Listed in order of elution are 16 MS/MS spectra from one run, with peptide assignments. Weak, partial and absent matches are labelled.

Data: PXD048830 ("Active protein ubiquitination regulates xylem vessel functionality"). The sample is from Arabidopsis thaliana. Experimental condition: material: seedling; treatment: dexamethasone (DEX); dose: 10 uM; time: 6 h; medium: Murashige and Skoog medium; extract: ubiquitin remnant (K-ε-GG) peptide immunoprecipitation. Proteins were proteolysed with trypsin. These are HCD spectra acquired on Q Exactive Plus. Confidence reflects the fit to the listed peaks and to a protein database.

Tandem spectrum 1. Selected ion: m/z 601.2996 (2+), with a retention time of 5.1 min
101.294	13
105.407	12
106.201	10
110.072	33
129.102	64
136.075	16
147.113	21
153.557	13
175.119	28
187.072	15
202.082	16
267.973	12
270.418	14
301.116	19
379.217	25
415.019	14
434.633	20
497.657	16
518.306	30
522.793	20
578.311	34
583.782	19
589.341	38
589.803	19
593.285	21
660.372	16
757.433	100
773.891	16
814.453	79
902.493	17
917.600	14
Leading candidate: ADNSGPAATK[GG]R (almost certain, 99%)
Calculated mass: 1200.5847 Da
Explained intensity: 47%
Bond coverage: 8 of 10
Precursor neutral mass: 1200.585 Da
Stretches of unproven order: A1-D2, T9-K10
Assigned peaks: 175.119: y1 | 187.072: b2 | 202.082: internal NS | 301.116: b3 | 379.217: y6++ | 518.306: y3 | 589.341: y4 | 660.372: y5 | 757.433: y6 | 814.453: y7

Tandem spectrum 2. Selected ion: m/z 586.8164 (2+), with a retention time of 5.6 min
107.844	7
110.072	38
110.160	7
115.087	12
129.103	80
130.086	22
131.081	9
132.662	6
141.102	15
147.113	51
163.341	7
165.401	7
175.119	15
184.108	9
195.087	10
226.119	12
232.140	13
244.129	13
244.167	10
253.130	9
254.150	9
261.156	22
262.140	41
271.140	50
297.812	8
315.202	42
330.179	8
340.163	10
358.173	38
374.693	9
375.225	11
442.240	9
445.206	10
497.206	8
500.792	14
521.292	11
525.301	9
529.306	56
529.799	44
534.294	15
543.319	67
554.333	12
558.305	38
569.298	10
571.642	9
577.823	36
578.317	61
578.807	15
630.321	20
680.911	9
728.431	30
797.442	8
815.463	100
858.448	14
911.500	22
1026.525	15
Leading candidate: DK[GG]SGKPALDK (almost certain, 99%)
Calculated mass: 1171.6197 Da
Explained intensity: 49%
Bond coverage: 7 of 9
Precursor neutral mass: 1171.618 Da
Stretches of unproven order: G4-K5, P6-A7
Assigned peaks: 129.103: y1-H2O | 130.086: y1-NH3 | 147.113: y1 | 244.129: y2-H2O | 262.140: y2 | 330.179: a2 | 340.163: b2-H2O | 358.173: b2 | 375.225: y3 | 445.206: b3 | 525.301: y5-H2O | 529.306: y9++ | 543.319: y5 | 630.321: b5 | 728.431: y7 | 815.463: y8 | 911.500: b8 | 1026.525: b9

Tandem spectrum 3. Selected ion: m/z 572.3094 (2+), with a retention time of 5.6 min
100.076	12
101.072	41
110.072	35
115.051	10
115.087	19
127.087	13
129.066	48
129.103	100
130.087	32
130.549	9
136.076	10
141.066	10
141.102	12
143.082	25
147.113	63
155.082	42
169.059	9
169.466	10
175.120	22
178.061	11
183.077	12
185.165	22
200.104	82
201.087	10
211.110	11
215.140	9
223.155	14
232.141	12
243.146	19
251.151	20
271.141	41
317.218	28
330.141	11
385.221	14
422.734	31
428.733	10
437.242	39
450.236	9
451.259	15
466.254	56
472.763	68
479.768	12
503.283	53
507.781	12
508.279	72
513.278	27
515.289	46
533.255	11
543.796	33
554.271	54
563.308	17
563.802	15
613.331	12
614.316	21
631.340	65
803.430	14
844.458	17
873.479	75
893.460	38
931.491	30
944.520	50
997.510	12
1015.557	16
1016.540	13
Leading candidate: GAAAK[GG]QGEGLK (almost certain, 99%)
Calculated mass: 1142.6044 Da
Explained intensity: 62%
Bond coverage: 8 of 10
Precursor neutral mass: 1142.604 Da
Stretches of unproven order: G7-E8, G9-L10
Assigned peaks: 101.072: a2 | 115.087: internal AA-CO | 129.066: b2 | 129.103: y1-H2O | 130.087: y1-NH3 | 143.082: internal AA | 147.113: y1 | 200.104: b3 | 243.146: a4 | 271.141: b4 | 317.218: y3 | 385.221: internal AAK[GG] | 428.733: y7-NH3++ | 437.242: y7++ | 472.763: y8++ | 503.283: y5 | 508.279: y9++ | 513.278: b5 | 543.796: y10++ | 563.308: p-H2O++ | 563.802: p-NH3++ | 613.331: y6-H2O | 614.316: y6-NH3 | 631.340: y6 | 873.479: y7 | 944.520: y8 | 997.510: b10 | 1015.557: y9

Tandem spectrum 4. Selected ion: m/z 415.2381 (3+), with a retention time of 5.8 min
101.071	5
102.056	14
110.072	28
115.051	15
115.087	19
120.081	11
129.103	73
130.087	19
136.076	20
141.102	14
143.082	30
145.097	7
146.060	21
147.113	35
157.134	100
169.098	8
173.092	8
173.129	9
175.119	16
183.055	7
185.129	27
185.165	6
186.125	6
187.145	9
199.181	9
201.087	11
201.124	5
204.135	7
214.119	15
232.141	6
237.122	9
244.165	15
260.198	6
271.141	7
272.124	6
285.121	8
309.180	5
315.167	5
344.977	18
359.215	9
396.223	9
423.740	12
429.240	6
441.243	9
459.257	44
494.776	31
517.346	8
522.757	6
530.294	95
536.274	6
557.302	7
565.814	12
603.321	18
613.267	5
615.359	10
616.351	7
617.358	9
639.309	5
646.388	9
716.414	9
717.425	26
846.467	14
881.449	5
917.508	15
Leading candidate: AIAAAEAEK[GG]KK (about even, 60%); alternatively AIAAAEAEKK[GG]K (less likely, 35%)
The fragments leave the site open.
Precursor neutral mass: 1242.692 Da
Assigned peaks, assuming the first: 102.056: imm E | 115.087: internal AA-CO | 129.103: y1-H2O | 130.087: y1-NH3 | 143.082: internal AA | 147.113: y1 | 157.134: a2 | 173.092: internal AE-CO | 185.129: b2 | 201.087: internal AE | 214.119: internal AAA | 272.124: internal AAE | 359.215: y5++ | 423.740: y6++ | 459.257: y7++ | 494.776: y8++ | 517.346: y3 | 530.294: y9++ | 646.388: y4 | 717.425: y5 | 846.467: y6 | 917.508: y7

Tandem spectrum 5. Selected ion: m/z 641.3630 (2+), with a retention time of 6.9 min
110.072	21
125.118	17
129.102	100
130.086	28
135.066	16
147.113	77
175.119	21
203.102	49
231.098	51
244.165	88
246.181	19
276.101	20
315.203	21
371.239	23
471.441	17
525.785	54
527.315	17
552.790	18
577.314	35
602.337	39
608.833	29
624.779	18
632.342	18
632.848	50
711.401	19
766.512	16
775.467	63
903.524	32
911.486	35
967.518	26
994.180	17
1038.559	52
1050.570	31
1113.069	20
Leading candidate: KK[GG]EAPVAEAPK (more likely than not, 75%); alternatively K[GG]KEAPVAEAPK (less likely, 25%)
The fragments leave the site open.
Precursor neutral mass: 1280.711 Da
Assigned peaks, assuming the first: 129.102: y1-H2O | 130.086: y1-NH3 | 147.113: y1 | 244.165: y2 | 315.203: y3 | 371.239: b2 | 577.314: y10++ | 632.848: p-NH3++ | 711.401: y7 | 911.486: y9 | 967.518: b8 | 1038.559: b9

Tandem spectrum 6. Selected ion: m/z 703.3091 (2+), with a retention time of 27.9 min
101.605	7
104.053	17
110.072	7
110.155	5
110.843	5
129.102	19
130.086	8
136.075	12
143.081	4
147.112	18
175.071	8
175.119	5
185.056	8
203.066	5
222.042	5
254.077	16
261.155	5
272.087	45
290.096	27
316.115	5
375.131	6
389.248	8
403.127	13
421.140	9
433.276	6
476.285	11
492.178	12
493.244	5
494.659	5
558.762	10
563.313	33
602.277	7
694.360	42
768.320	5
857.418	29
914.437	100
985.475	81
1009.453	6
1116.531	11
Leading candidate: DSSMAGYMSSK[GG]K (almost certain, 99%)
Calculated mass: 1404.6014 Da
Explained intensity: 85%
Bond coverage: 10 of 11
Precursor neutral mass: 1404.604 Da
Stretches of unproven order: D1-S2
Assigned peaks: 104.053: imm M | 129.102: y1-H2O | 130.086: y1-NH3 | 136.075: imm Y | 147.112: y1 | 175.071: a2 | 185.056: b2-H2O | 203.066: b2 | 272.087: b3-H2O | 290.096: b3 | 389.248: y2 | 403.127: b4-H2O | 421.140: b4 | 476.285: y3 | 492.178: b5 | 493.244: y8++ | 558.762: y9++ | 563.313: y4 | 602.277: y10++ | 694.360: y5 | 857.418: y6 | 914.437: y7 | 985.475: y8 | 1116.531: y9

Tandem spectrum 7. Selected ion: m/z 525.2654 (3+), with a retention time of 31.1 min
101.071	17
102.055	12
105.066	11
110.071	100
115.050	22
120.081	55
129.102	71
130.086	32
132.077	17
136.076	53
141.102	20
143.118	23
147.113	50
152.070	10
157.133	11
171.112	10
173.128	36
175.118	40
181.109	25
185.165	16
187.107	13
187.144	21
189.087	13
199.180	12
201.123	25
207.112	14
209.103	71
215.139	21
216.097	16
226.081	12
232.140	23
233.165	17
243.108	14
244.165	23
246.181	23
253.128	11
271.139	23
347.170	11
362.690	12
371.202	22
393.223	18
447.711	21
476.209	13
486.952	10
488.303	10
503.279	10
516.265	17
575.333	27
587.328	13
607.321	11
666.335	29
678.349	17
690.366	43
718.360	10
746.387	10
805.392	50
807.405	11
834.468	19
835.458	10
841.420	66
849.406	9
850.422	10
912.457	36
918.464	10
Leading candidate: NQK[GG]GNLDDSLEVK (almost certain, 99%)
Calculated mass: 1572.7744 Da
Explained intensity: 27%
Bond coverage: 8 of 12
Precursor neutral mass: 1572.774 Da
Stretches of unproven order: N1-Q2, K3-N5, L10-E11
Assigned peaks: 101.071: imm Q | 102.055: imm E | 129.102: y1-H2O | 130.086: y1-NH3 | 147.113: y1 | 226.081: b2-NH3 | 243.108: b2 | 246.181: y2 | 488.303: y4 | 575.333: y5 | 666.335: y11++ | 690.366: y6 | 805.392: y7 | 918.464: y8

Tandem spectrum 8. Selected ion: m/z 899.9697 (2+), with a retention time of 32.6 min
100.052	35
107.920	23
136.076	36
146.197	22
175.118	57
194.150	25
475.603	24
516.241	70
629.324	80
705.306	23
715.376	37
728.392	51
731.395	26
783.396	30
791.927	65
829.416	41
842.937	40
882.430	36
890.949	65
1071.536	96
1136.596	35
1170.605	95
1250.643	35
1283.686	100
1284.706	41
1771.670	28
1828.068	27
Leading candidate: TDGK[GG]LVELNSHGSLSK (highly likely, 90%)
Calculated mass: 1797.9221 Da
Explained intensity: 59%
Bond coverage: 7 of 15
Precursor neutral mass: 1797.925 Da
Stretches of unproven order: T1-D2, G3-K4, E7-L8, S10-L14, S15-K16
Assigned peaks: 516.241: b4 | 629.324: b5 | 715.376: y7 | 728.392: b6 | 783.396: b14++ | 791.927: y14++ | 829.416: y8 | 890.949: p-H2O++ | 1071.536: y10 | 1170.605: y11 | 1283.686: y12

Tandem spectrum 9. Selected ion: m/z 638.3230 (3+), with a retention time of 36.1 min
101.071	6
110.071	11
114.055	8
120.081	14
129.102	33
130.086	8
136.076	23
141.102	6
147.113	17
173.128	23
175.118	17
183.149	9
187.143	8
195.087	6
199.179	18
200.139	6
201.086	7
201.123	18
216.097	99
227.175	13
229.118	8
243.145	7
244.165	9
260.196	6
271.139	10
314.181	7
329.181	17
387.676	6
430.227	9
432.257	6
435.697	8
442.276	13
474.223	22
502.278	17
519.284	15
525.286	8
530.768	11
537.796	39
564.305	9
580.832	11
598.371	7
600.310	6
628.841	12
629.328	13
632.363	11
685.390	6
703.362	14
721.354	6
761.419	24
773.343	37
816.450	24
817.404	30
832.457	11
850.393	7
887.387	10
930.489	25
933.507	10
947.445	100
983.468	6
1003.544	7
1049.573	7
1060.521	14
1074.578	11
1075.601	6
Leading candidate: [Acetyl]-ASNSEKNPLLSDEK[GG]PK (almost certain, 99%)
Calculated mass: 1911.9538 Da
Explained intensity: 19%
Bond coverage: 8 of 15
Precursor neutral mass: 1911.947 Da
Stretches of unproven order: N3-N7, S11-K14
Assigned peaks: 114.055: b1 | 129.102: y1-H2O | 130.086: y1-NH3 | 147.113: y1 | 201.086: b2 | 244.165: y2 | 435.697: b8++ | 773.343: b7 | 817.404: y6 | 930.489: y7 | 983.468: b9

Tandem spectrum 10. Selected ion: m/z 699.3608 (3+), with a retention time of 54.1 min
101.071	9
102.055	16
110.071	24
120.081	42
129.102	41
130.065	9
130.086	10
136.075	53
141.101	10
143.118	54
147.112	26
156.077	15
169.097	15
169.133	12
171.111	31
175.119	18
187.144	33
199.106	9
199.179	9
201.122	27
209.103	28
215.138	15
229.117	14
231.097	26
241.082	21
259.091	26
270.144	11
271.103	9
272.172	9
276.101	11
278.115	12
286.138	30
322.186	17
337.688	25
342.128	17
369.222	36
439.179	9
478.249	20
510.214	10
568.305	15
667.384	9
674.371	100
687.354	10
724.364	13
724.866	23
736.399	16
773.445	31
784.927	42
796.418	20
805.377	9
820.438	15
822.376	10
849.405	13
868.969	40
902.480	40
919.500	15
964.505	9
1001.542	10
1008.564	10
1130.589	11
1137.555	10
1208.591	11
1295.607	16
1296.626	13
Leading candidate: EETPAPVK[GG]EVEVPVTTEK (almost certain, 99%)
Calculated mass: 2095.0685 Da
Explained intensity: 54%
Bond coverage: 12 of 17
Precursor neutral mass: 2095.061 Da
Stretches of unproven order: V7-K8, P13-V14, T15-E17
Assigned peaks: 102.055: a1 | 129.102: y1-H2O | 130.086: y1-NH3 | 141.101: internal PA-CO | 147.112: y1 | 169.097: internal PA | 171.111: internal TP-CO | 199.106: internal TP | 201.122: internal VT | 229.117: internal EV | 231.097: a2 | 241.082: b2-H2O | 259.091: b2 | 270.144: internal TPA | 337.688: y6++ | 342.128: b3-H2O | 439.179: b4-H2O | 478.249: y4 | 510.214: b5-H2O | 568.305: internal PVK[GG]E | 674.371: y6 | 736.399: y12++ | 773.445: y7 | 784.927: y13++ | 796.418: internal PVK[GG]EVE | 820.438: y14++ | 868.969: y15++ | 902.480: y8 | 919.500: y16++ | 1001.542: y9 | 1130.589: y10

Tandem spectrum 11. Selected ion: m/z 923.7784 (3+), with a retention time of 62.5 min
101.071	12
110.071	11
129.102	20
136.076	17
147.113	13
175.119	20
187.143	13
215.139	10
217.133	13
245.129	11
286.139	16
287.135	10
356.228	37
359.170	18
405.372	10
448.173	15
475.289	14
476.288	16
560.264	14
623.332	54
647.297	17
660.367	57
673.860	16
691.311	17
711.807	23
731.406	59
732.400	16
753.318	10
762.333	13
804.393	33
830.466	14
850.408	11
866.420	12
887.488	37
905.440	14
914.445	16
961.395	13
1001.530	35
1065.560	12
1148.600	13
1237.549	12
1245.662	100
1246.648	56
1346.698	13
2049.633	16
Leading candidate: [Acetyl]-MSSTKDMSTVQNATPFNGVAPSTTVR (highly likely, 90%)
Calculated mass: 2768.3109 Da
Explained intensity: 52%
Bond coverage: 10 of 25
Precursor neutral mass: 2768.313 Da
Stretches of unproven order: M1-A13, P21-S22, T23-V25
Assigned peaks: 101.071: imm Q | 175.119: y1 | 217.133: internal PF-CO | 245.129: internal PF | 286.139: internal PST | 287.135: internal NAT | 359.170: internal PFN | 476.288: y4 | 623.332: y12++ | 660.367: y6 | 673.860: y13++ | 731.406: y7 | 830.466: y8 | 887.488: y9 | 1001.530: y10 | 1148.600: y11 | 1245.662: y12 | 1346.698: y13

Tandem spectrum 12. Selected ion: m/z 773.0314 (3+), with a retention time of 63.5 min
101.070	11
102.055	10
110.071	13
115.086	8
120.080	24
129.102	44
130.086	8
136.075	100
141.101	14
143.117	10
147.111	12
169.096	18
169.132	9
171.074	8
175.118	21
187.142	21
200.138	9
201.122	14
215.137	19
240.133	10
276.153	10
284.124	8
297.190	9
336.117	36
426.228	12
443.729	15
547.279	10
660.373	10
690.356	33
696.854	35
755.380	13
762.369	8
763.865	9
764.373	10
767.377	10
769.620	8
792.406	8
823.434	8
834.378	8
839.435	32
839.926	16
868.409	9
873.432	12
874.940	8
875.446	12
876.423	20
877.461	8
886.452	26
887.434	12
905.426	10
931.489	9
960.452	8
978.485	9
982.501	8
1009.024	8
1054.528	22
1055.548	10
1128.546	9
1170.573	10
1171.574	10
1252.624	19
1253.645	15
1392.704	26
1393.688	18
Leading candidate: DGYMVSSGQPTK[GG]EYIDSAVR (highly likely, 90%)
Calculated mass: 2316.0692 Da
Explained intensity: 28%
Bond coverage: 6 of 19
Precursor neutral mass: 2316.072 Da
Stretches of unproven order: D1-Y3, M4-V5, S6-Q9, P10-E13, Y14-I15, D16-V19
Assigned peaks: 101.070: imm Q | 102.055: imm E | 136.075: imm Y | 175.118: y1 | 336.117: b3 | 547.279: y5 | 696.854: y11++ | 823.434: y7 | 876.423: y15++ | 1392.704: y11

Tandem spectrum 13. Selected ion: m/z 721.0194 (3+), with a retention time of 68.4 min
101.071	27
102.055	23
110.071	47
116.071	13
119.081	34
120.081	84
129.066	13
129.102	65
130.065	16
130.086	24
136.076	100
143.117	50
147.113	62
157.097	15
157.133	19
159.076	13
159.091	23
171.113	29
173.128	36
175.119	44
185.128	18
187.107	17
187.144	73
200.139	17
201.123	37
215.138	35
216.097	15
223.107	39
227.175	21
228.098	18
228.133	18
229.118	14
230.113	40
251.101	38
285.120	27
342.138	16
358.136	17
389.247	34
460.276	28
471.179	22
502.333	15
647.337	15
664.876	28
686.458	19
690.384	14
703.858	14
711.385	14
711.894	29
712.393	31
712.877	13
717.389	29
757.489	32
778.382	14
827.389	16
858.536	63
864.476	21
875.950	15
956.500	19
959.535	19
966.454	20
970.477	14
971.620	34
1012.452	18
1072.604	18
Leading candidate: TQSVNDDEEALK[GG]WAAIEK (highly likely, 90%)
Calculated mass: 2160.0335 Da
Explained intensity: 23%
Bond coverage: 7 of 17
Precursor neutral mass: 2160.036 Da
Stretches of unproven order: T1-Q2, S3-A10, W13-A14, I16-E17
Assigned peaks: 101.071: imm Q | 102.055: imm E | 129.102: y1-H2O | 130.086: y1-NH3 | 147.113: y1 | 159.091: imm W | 230.113: b2 | 389.247: y3 | 460.276: y4 | 717.389: y6 | 959.535: y7 | 966.454: y16++ | 1072.604: y8

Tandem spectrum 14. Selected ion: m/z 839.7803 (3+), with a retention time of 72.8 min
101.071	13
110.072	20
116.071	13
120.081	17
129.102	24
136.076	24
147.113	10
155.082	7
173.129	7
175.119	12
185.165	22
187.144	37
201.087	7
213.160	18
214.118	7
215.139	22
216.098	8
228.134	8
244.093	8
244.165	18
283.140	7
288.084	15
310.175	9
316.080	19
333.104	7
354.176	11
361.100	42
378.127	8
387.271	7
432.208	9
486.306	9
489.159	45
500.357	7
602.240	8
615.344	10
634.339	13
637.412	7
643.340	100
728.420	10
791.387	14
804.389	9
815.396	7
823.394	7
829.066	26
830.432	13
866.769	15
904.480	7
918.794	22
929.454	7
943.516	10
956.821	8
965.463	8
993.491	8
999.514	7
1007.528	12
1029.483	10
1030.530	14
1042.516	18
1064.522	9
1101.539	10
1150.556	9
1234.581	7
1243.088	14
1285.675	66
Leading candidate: VLTNYEAIASGLPGTSSQIEK[GG]PK (highly likely, 90%)
Calculated mass: 2516.3122 Da
Explained intensity: 39%
Bond coverage: 10 of 22
Precursor neutral mass: 2516.319 Da
Stretches of unproven order: V1-L2, T3-A7, A9-L12, P13-S16, S17-Q18
Assigned peaks: 101.071: imm Q | 129.102: y1-H2O | 136.076: imm Y | 147.113: y1 | 185.165: a2 | 213.160: b2 | 216.098: internal ASG | 244.165: y2 | 486.306: y3 | 615.344: y4 | 634.339: y11-H2O++ | 643.340: y11++ | 728.420: y5 | 791.387: b7 | 904.480: b8 | 943.516: y7 | 1101.539: b11-H2O | 1285.675: y11

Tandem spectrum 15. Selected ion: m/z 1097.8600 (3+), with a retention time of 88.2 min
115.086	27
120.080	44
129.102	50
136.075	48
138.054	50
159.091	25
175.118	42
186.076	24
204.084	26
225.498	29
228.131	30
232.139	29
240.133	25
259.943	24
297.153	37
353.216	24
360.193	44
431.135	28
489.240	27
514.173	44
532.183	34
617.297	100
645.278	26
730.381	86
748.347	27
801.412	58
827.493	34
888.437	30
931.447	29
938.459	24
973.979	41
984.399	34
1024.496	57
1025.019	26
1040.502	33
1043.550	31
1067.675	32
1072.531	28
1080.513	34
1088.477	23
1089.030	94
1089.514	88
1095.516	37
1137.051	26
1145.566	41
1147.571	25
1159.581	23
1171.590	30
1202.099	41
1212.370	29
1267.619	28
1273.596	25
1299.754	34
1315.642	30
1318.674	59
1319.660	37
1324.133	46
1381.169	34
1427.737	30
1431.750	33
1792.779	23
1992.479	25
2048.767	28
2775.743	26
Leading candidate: ADEDTIDELIETGNSEQIFQK[GG]AIQEQGR (almost certain, 99%)
Calculated mass: 3290.5539 Da
Explained intensity: 50%
Bond coverage: 20 of 27
Precursor neutral mass: 3290.558 Da
Stretches of unproven order: A1-D4, D7-E8, G13-N14, S15-Q17
Assigned peaks: 120.080: imm F | 175.118: y1 | 232.139: y2 | 360.193: y3 | 431.135: b4 | 489.240: y4 | 514.173: b5-H2O | 532.183: b5 | 617.297: y5 | 645.278: b6 | 730.381: y6 | 801.412: y7 | 888.437: y14++ | 973.979: y16++ | 984.399: b9-H2O | 1024.496: y17++ | 1043.550: y8 | 1080.513: y18-NH3++ | 1089.030: y18++ | 1137.051: y19-NH3++ | 1145.566: y19++ | 1171.590: y9 | 1202.099: y20++ | 1315.642: y22-NH3++ | 1318.674: y10 | 1324.133: y22++ | 1431.750: y11

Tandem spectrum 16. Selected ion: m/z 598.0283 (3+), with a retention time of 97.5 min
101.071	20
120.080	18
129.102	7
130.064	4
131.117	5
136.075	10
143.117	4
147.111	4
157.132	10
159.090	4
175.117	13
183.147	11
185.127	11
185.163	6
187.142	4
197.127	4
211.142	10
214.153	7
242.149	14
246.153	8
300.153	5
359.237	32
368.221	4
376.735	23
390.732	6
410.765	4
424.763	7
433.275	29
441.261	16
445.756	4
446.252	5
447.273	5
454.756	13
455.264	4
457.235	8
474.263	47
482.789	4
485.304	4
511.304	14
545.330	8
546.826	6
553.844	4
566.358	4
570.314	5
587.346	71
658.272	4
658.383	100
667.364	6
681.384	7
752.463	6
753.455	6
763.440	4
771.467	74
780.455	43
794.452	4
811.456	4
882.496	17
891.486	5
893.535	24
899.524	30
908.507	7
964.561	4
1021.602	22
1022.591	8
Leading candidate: LPIK[GG]DVIQLALDLAR (almost certain, 99%)
Calculated mass: 1791.0618 Da
Explained intensity: 73%
Bond coverage: 12 of 14
Precursor neutral mass: 1791.063 Da
Stretches of unproven order: L1-P2, I3-K4
Assigned peaks: 101.071: imm Q | 157.132: internal LA-CO | 175.117: y1 | 183.147: a2 | 185.127: internal LA | 211.142: b2 | 214.153: internal IQ-CO | 242.149: internal IQ | 246.153: y2 | 300.153: internal ALD | 359.237: y3 | 390.732: b6++ | 441.261: y8-H2O++ | 447.273: b7++ | 457.235: y4-NH3 | 474.263: y4 | 511.304: b8++ | 566.358: b4 | 570.314: y5-NH3 | 587.346: y5 | 658.383: y6 | 681.384: b5 | 752.463: a6 | 753.455: y7-H2O | 771.467: y7 | 780.455: b6 | 882.496: y8-NH3 | 893.535: b7 | 899.524: y8 | 1021.602: b8